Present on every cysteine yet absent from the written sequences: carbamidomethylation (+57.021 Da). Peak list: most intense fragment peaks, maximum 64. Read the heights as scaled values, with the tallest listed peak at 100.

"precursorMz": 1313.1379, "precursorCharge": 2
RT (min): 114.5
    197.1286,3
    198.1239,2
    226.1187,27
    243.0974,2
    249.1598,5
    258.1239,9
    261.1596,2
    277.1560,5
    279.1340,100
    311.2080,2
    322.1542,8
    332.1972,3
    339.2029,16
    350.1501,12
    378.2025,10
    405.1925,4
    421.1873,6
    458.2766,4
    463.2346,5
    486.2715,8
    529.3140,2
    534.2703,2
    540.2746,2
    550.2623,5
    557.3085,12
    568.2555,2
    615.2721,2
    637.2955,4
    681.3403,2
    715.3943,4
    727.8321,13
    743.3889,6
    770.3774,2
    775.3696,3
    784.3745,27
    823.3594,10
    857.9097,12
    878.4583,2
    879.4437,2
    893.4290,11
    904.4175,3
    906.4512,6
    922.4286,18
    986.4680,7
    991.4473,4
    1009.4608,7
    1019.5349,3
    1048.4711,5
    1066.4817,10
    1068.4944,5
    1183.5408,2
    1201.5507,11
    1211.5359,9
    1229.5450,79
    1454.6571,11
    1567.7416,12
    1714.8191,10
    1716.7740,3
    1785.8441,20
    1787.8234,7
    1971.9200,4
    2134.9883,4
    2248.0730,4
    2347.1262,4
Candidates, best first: unidentified

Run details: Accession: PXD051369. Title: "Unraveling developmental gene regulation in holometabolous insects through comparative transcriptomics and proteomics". Sample from Bombyx mori. Experimental condition: material: whole animal; time: egg, freshly laid (white); stage: egg. Digestion was done with trypsin. Tandem mass spectra were obtained on Orbitrap Exploris 480 by means of HCD fragmentation.